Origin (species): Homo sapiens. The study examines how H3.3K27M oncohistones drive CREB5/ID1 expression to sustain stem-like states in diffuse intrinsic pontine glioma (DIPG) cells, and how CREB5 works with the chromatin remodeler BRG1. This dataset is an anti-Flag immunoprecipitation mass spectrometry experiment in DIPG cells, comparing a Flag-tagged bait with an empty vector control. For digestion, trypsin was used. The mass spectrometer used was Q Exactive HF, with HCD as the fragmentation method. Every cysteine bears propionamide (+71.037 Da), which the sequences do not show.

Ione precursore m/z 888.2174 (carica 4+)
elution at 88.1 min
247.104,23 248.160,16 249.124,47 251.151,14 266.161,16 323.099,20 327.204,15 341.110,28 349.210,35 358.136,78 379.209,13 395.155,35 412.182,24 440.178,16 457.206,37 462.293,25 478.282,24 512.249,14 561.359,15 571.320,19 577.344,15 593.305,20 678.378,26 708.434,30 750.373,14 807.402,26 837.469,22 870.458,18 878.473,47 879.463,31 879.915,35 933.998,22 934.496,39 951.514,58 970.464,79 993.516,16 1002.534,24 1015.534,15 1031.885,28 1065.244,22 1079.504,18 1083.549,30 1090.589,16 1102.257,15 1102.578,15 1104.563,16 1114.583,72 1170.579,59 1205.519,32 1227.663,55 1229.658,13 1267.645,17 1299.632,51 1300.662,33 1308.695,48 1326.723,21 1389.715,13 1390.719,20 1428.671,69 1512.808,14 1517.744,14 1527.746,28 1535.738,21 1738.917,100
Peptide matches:
  DNQVVQLHPSTVLDHKPEWVLYNEFVLTTK, 0.99
PTMs: none
Elemental formula: C163H249N41O48
Calculated mass: 3548.8304 Da
Precursor error: +2.8 ppm
Intensity explained: 48%
Bond coverage: 17 of 29
Source protein: ATP-dependent RNA helicase DHX15 (DHX15, O43143)
Protein's organism: Homo sapiens
Order not shown by the fragments: D1-Q3, V5-H8, P9-D14, P17-E18, T29-K30
Peak assignments: 248.160 (y2), 349.210 (y3), 462.293 (y4), 561.359 (y5), 708.434 (y6), 837.469 (y7), 951.514 (y8), 1114.583 (y9), 1227.663 (y10), 1326.723 (y11), 1512.808 (y12), 1738.917 (y14), 933.998 (y15++), 1002.534 (y16++), 1308.695 (y22++), 1031.885 (y26+++), 358.136 (b3), 457.206 (b4), 934.496 (y8-NH3), 993.516 (y16-H2O++), 341.110 (b3-NH3), 440.178 (b4-NH3), 1300.662 (b12-H2O), 251.151 (int(LH)), 266.161 (int(HK)), 327.204 (int(QVV)), 379.209 (int(QLH)), 512.249 (int(PEWV))